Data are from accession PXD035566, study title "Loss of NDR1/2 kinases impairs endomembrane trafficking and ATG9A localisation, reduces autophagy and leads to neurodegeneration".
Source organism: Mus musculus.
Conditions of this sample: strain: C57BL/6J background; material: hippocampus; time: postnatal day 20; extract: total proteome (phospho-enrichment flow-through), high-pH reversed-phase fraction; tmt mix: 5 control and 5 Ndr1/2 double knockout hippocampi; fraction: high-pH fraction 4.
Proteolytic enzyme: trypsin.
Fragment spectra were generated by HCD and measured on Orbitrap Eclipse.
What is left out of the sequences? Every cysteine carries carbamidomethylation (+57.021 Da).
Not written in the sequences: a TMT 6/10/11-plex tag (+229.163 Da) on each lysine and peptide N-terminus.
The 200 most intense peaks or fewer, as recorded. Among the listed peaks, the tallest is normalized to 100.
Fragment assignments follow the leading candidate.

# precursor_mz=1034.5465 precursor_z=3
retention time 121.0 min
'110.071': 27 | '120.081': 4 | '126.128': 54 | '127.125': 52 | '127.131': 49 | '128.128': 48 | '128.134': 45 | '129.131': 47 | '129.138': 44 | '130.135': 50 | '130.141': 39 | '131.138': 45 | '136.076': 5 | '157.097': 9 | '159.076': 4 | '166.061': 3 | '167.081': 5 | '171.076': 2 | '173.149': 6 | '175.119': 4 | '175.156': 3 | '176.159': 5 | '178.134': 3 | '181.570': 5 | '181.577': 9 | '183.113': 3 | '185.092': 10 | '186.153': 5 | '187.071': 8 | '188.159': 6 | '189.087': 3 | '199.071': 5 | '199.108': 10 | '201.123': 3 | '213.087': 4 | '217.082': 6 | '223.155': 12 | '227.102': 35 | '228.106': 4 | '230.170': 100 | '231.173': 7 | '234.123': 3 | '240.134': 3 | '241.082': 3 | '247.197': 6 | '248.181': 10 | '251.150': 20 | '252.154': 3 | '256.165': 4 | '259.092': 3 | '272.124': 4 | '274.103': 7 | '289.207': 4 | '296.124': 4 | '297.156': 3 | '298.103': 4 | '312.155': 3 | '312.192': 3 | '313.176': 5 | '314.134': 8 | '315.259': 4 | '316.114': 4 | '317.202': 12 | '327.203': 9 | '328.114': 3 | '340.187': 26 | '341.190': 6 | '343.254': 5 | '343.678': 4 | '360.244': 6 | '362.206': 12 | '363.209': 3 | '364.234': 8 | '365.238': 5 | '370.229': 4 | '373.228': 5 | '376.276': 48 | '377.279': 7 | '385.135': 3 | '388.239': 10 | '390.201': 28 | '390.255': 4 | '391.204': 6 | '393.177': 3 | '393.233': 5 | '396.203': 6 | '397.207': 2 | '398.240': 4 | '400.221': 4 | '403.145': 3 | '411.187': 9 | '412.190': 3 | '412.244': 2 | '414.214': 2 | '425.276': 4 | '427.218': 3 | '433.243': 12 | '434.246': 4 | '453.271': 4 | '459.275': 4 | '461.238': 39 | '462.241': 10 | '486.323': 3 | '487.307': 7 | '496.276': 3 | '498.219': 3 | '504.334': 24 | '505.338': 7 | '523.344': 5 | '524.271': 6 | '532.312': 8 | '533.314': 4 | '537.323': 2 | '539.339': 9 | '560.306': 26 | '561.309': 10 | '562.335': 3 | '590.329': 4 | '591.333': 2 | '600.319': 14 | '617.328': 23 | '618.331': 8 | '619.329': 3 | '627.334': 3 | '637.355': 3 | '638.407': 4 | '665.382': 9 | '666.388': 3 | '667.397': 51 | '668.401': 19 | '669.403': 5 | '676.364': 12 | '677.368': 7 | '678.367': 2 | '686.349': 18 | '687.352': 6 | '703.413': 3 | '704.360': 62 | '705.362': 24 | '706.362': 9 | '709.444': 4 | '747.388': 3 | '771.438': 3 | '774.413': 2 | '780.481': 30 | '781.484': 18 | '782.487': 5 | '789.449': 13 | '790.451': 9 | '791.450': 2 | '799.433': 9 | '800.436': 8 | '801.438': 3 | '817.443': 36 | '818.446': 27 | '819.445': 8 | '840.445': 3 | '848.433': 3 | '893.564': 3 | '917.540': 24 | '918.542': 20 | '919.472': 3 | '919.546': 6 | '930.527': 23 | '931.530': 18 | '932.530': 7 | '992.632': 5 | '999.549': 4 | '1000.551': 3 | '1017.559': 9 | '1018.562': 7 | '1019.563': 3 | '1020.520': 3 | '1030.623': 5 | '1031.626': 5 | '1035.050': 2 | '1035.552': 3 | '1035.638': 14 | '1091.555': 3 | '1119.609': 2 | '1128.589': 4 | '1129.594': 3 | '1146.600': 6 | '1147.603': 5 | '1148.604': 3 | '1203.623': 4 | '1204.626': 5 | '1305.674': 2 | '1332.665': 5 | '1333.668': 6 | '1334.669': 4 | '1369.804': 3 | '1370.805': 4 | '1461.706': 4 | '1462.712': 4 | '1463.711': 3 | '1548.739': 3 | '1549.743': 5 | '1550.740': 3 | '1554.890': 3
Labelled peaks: 376.276 is y1+ +K; 504.334 is y2+ +Q; 667.397 is y3+ +Y; 780.481 is y4+ +L; 917.540 is y5+ +H; 459.275 is y5++; 1030.623 is y6+ +I; 1369.804 is y9+ +PEL; 390.201 is b1+ +C; 461.238 is b2+ +A; 560.306 is b3+ +V; 617.328 is b4+ +G; 704.360 is b5+ +S; 817.443 is b6+ +I; 930.527 is b7+ +L; 1017.559 is b8+ +S; 1146.600 is b9+ +E; 1203.623 is b10+ +G; 1332.665 is b11+ +E; 1461.706 is b12+ +E; 1548.739 is b13+ +S; 486.323 is y2-H2O+; 487.307 is y2-NH3+; 686.349 is b5-H2O+; 799.433 is b6-H2O+; 999.549 is b8-H2O+; 1128.589 is b9-H2O+; 362.206 is a1+; 433.243 is a2+; 532.312 is a3+; 676.364 is a5+; 789.449 is a6+; 157.097 is internal VG; 159.076 is internal EG-CO; 167.081 is internal SP-H2O; 183.113 is internal SI-H2O; 185.092 is internal SP; 187.071 is internal EG; 189.087 is internal SE-CO; 199.071 is internal SE-H2O; 199.108 is internal PE-CO; 201.123 is internal SI; 217.082 is internal SE; 223.155 is internal IH-CO; 227.102 is internal PE; 241.082 is internal EE-H2O; 251.150 is internal IH; 259.092 is internal EE; 272.124 is internal SPS; 274.103 is internal SEG; 296.124 is internal ESP-H2O; 298.103 is internal EGE-H2O; 314.134 is internal ESP; 316.114 is internal EGE; 340.187 is internal PEL; 364.234 is internal LIH; 403.145 is internal SEGE; 411.187 is internal PSPE; 414.214 is internal HLY; 427.218 is internal SPEL; 453.271 is internal PELI; 524.271 is internal PSPEL; 590.329 is internal PELIH; 637.355 is internal PSPELI; 703.413 is internal PELIHL; 110.071 is immonium H; 136.076 is immonium Y; 230.170 is tag ion; 126.128 is reporter; 127.125 is reporter; 127.131 is reporter; 128.128 is reporter; 128.134 is reporter; 129.131 is reporter; 129.138 is reporter; 130.135 is reporter; 130.141 is reporter; 131.138 is reporter; 228.106 is internal PE isotope; 231.173 is tag ion isotope; 252.154 is internal IH isotope; 341.190 is internal PEL isotope; 363.209 is a1+ isotope; 377.279 is y1+ isotope; 391.204 is b1+ isotope; 412.190 is internal PSPE isotope; 434.246 is a2+ isotope; 462.241 is b2+ isotope; 505.338 is y2+ isotope; 533.314 is a3+ isotope; 561.309 is b3+ isotope; 591.333 is internal PELIH isotope; 618.331 is b4+ isotope; 619.329 is b4+ 2nd isotope; 668.401 is y3+ isotope; 669.403 is y3+ 2nd isotope; 677.368 is a5+ isotope; 678.367 is a5+ 2nd isotope; 687.352 is b5-H2O+ isotope; 705.362 is b5+ isotope; 706.362 is b5+ 2nd isotope; 781.484 is y4+ isotope; 782.487 is y4+ 2nd isotope; 790.451 is a6+ isotope; 791.450 is a6+ 2nd isotope; 800.436 is b6-H2O+ isotope; 801.438 is b6-H2O+ 2nd isotope; 818.446 is b6+ isotope; 819.445 is b6+ 2nd isotope; 918.542 is y5+ isotope; 919.546 is y5+ 2nd isotope; 931.530 is b7+ isotope; 932.530 is b7+ 2nd isotope; 1000.551 is b8-H2O+ isotope; 1018.562 is b8+ isotope; 1019.563 is b8+ 2nd isotope; 1031.626 is y6+ isotope; 1129.594 is b9-H2O+ isotope; 1147.603 is b9+ isotope; 1148.604 is b9+ 2nd isotope; 1204.626 is b10+ isotope; 1333.668 is b11+ isotope; 1334.669 is b11+ 2nd isotope; 1370.805 is y9+ isotope; 1462.712 is b12+ isotope; 1463.711 is b12+ 2nd isotope; 1549.743 is b13+ isotope; 1550.740 is b13+ 2nd isotope
First choice: CAVGSILSEGEESPSPELIHLYQK (very strong, 99%)
Modified residues: only the fixed ones
Chemical formula: C131[13C]8H223N31[15N]2O44S
Share of listed intensity explained: 84%
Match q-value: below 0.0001